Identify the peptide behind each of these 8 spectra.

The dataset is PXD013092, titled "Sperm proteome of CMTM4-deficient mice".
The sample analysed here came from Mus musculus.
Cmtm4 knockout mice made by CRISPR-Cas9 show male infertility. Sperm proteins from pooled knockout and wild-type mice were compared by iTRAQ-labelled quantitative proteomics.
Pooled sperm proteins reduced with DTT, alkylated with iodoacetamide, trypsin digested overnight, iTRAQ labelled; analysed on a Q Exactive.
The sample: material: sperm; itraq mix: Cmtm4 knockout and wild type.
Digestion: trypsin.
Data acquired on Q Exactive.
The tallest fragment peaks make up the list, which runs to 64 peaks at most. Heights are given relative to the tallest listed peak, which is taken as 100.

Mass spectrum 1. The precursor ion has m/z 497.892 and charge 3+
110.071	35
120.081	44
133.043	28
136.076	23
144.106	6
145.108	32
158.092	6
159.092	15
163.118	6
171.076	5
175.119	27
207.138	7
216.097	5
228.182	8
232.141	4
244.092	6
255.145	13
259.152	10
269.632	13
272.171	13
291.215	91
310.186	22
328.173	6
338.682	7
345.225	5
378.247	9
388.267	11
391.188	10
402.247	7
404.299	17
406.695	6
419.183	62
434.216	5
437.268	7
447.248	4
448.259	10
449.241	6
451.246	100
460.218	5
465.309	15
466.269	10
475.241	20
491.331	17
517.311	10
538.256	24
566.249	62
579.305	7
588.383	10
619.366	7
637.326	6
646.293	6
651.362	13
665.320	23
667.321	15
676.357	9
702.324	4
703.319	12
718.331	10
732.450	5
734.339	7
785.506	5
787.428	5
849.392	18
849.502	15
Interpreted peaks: 291.215: y1+ | 451.246: y2+ | 667.321: y4+ | 259.152: b1+ | 419.183: b2+ | 566.249: b3+ | 665.320: b4+ | 434.216: y2-NH3+ | 391.188: a2+ | 538.256: a3+ | 637.326: a4+ | 120.081: immonium F | 133.043: immonium C(cam) | 145.108: whole tag
First choice: (+144.10)-NC(+57.02)FVC(+57.02)TN(+0.98)C(+57.02)K(+144.10) 98%
Intensity explained: 50% | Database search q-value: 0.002

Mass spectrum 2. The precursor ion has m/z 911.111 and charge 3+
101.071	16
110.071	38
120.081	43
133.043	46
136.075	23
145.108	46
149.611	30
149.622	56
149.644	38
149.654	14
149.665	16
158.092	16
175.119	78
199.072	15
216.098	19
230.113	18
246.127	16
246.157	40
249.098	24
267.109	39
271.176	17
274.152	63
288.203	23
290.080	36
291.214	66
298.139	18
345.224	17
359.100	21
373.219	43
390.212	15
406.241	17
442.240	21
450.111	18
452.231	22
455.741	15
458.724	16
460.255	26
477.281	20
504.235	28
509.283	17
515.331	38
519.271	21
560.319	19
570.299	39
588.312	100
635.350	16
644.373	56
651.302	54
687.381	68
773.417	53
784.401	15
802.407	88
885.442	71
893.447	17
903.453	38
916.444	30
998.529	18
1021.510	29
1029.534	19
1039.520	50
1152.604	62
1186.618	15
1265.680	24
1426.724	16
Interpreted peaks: 175.119: y1+ | 288.203: y2+ | 515.331: y4+ | 644.373: y5+ | 773.417: y6+ | 455.741: y7++ | 1039.520: y8+ | 1152.604: y9+ | 1265.680: y10+ | 274.152: b1+ | 373.219: b2+ | 460.255: b3+ | 588.312: b4+ | 687.381: b5+ | 802.407: b6+ | 903.453: b7+ | 158.092: y1-NH3+ | 271.176: y2-NH3+ | 893.447: y7-NH3+ | 1021.510: y8-H2O+ | 442.240: b3-H2O+ | 570.299: b4-H2O+ | 784.401: b6-H2O+ | 885.442: b7-H2O+ | 998.529: b8-H2O+ | 246.157: a1+ | 345.224: a2+ | 560.319: a4+ | 216.098: internal-SQ | 249.098: internal-EH-H2O | 267.109: internal-EH | 290.080: internal-C(+57.02)E | 450.111: internal-C(+57.02)EC(+57.02) | 101.071: immonium Q | 110.071: immonium H | 133.043: immonium C(cam) | 145.108: whole tag
First choice: (+144.10)-EVSQVDTIC(+57.02)EC(+57.02)LLEHEEQVLR via the M+1 peak 99%
Intensity explained: 68% | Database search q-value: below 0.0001

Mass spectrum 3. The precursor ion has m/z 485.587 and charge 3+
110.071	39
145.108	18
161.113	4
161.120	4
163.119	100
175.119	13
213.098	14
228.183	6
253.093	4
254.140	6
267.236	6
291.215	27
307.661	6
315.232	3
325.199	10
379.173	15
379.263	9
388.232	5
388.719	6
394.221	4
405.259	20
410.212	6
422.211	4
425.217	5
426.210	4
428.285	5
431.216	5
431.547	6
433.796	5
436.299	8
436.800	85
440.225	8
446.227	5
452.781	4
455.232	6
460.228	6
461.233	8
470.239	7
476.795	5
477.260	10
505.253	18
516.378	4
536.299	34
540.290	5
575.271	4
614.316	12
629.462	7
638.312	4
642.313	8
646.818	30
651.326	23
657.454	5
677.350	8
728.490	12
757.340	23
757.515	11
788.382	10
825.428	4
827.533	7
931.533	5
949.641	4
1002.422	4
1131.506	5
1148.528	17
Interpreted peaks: 291.215: y1+ | 405.259: y2+ | 477.260: b3+ | 614.316: b4+ | 307.661: b4++ | 788.382: b6+ | 388.232: y2-NH3+ | 460.228: b3-NH3+ | 110.071: immonium H | 145.108: whole tag
First choice: (+144.10)-AFNHSSNFNK(+144.10) via the M+1 peak 99%
Intensity explained: 20% | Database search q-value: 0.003

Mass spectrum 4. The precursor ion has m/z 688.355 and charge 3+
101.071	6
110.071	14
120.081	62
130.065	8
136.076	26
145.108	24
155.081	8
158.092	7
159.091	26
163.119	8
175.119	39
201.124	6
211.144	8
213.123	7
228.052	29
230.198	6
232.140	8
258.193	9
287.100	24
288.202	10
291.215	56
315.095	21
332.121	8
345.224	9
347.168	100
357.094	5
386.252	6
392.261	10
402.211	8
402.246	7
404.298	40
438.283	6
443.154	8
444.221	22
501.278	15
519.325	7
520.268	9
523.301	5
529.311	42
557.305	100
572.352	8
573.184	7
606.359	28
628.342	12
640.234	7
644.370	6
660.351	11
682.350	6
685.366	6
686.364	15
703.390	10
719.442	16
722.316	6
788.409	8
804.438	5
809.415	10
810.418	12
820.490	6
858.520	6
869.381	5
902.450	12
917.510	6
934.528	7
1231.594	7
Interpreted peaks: 175.119: y1+ | 288.202: y2+ | 402.246: y3+ | 572.352: y5+ | 703.390: y6+ | 804.438: y7+ | 258.193: b1+ | 386.252: b2+ | 788.409: b5+ | 902.450: b6+ | 158.092: y1-NH3+ | 686.364: y6-NH3+ | 230.198: a1+ | 682.350: precursor-NH3+++ | 101.071: immonium Q | 159.091: immonium W | 145.108: whole tag
First choice: (+144.10)-LQSWENLDQTMGLNLR via the M+1 peak 99%
Intensity explained: 19% | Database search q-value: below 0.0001

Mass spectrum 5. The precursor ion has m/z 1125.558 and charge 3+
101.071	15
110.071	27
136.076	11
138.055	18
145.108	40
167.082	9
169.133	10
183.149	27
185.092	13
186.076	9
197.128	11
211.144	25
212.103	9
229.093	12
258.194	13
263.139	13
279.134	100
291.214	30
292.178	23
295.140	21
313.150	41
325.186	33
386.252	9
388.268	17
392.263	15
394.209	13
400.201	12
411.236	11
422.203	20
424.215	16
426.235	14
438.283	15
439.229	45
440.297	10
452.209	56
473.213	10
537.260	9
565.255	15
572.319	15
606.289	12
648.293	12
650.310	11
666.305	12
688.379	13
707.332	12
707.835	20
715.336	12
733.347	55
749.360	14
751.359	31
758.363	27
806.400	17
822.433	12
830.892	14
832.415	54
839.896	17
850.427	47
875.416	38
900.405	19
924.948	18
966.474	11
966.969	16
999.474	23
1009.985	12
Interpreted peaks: 279.134: y2+ | 292.178: b1+ | 452.209: b2+ | 650.310: b4+ | 751.359: b5+ | 850.427: b6+ | 707.835: b11++ | 758.363: b12++ | 839.896: b13++ | 875.416: b14++ | 924.948: b15++ | 733.347: b5-H2O+ | 832.415: b6-H2O+ | 749.360: b12-H2O++ | 830.892: b13-H2O++ | 966.474: b16-H2O++ | 1009.985: b17-H2O++ | 424.215: a2+ | 822.433: a6+ | 167.082: internal-SP-H2O | 169.133: internal-VP-CO | 183.149: internal-PL-CO | 185.092: internal-SP | 197.128: internal-VP | 211.144: internal-PL | 212.103: internal-NP | 229.093: internal-NN | 295.140: internal-PSQ-H2O | 313.150: internal-PSQ | 325.186: internal-PLN | 426.235: internal-PSQI | 439.229: internal-PLNN | 473.213: internal-HTYA | 565.255: internal-PC(+57.02)GIH | 666.305: internal-PC(+57.02)GIHT | 101.071: immonium Q | 110.071: immonium H | 136.076: immonium Y | 145.108: whole tag | 966.969: b16-H2O++ M+1
First choice: (+144.10)-FC(+57.02)PTTVPC(+57.02)GIHTYAVTSPVPLNNPSQIPY 90%
Intensity explained: 74% | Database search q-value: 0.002 | Termini: one end was not made by the enzyme

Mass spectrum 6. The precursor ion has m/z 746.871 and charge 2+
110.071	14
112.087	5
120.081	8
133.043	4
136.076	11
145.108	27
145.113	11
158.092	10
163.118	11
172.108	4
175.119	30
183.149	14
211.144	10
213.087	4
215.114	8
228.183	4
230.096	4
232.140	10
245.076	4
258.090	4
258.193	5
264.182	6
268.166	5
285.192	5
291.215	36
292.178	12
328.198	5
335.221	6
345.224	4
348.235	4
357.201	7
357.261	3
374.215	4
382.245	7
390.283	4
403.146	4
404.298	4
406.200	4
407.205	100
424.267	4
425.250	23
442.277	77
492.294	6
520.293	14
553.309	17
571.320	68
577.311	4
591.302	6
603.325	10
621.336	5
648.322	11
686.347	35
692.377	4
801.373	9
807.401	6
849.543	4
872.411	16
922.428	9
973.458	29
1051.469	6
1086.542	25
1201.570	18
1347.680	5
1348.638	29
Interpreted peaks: 175.119: y1+ | 232.140: y2+ | 345.224: y3+ | 442.277: y4+ | 571.320: y5+ | 686.347: y6+ | 801.373: y7+ | 872.411: y8+ | 973.458: y9+ | 1086.542: y10+ | 1201.570: y11+ | 292.178: b1+ | 407.205: b2+ | 520.293: b3+ | 621.336: b4+ | 692.377: b5+ | 807.401: b6+ | 922.428: b7+ | 1051.469: b8+ | 158.092: y1-NH3+ | 215.114: y2-NH3+ | 328.198: y3-NH3+ | 424.267: y4-H2O+ | 425.250: y4-NH3+ | 553.309: y5-H2O+ | 603.325: b4-H2O+ | 264.182: a1+ | 492.294: a3+ | 183.149: internal-PL-CO | 211.144: internal-PL | 245.076: internal-DE | 268.166: internal-PLG | 403.146: internal-TADD | 112.087: immonium R-NH3 | 120.081: immonium F | 145.108: whole tag
First choice: (+144.10)-FDITADDEPLGR 99%
Intensity explained: 75% | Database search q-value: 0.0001 | Termini: one end was not made by the enzyme

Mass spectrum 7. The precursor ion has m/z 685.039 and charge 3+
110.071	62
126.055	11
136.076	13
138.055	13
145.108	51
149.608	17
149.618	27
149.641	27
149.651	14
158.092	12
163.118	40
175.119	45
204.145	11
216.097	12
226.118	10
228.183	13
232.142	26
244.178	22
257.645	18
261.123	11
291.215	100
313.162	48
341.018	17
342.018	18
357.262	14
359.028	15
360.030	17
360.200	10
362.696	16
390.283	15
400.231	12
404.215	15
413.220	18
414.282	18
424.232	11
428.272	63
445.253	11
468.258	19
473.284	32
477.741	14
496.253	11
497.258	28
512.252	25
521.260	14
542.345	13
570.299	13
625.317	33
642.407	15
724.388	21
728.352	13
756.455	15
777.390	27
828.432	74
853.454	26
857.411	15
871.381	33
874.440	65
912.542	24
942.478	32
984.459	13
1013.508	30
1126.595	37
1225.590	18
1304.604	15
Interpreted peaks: 291.215: y1+ | 428.272: y2+ | 642.407: y4+ | 756.455: y5+ | 912.542: y7+ | 232.142: b1+ | 360.200: b2+ | 497.258: b3+ | 625.317: b4+ | 313.162: b4++ | 724.388: b5+ | 362.696: b5++ | 413.220: b6++ | 477.741: b7++ | 521.260: b8++ | 404.215: b6-H2O++ | 512.252: b8-H2O++ | 204.145: a1+ | 110.071: immonium H | 145.108: whole tag
First choice: (+144.10)-SQHQVTESVGVNTLHK(+144.10) via the M+1 peak 99%
Intensity explained: 39% | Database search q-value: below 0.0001

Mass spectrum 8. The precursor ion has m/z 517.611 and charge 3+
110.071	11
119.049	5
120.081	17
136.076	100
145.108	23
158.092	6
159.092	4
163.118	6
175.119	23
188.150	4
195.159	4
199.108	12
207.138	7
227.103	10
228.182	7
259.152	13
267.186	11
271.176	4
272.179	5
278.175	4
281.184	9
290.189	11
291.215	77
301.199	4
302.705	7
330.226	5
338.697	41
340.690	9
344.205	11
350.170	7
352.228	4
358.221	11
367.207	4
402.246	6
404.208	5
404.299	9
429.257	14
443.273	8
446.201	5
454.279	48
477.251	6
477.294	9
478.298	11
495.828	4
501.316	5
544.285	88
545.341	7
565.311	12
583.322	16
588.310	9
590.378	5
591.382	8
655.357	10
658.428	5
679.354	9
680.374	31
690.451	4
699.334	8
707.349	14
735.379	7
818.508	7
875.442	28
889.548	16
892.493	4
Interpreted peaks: 175.119: y1+ | 655.357: y5+ | 875.442: y7+ | 281.184: b3++ | 338.697: b4++ | 367.207: b5++ | 477.251: b7++ | 158.092: y1-NH3+ | 271.176: y2-NH3+ | 272.179: b3-H2O++ | 120.081: immonium F | 136.076: immonium Y | 145.108: whole tag
First choice: (+144.10)-K(+144.10)GSN(+0.98)GYGFYLR 99%
Intensity explained: 31% | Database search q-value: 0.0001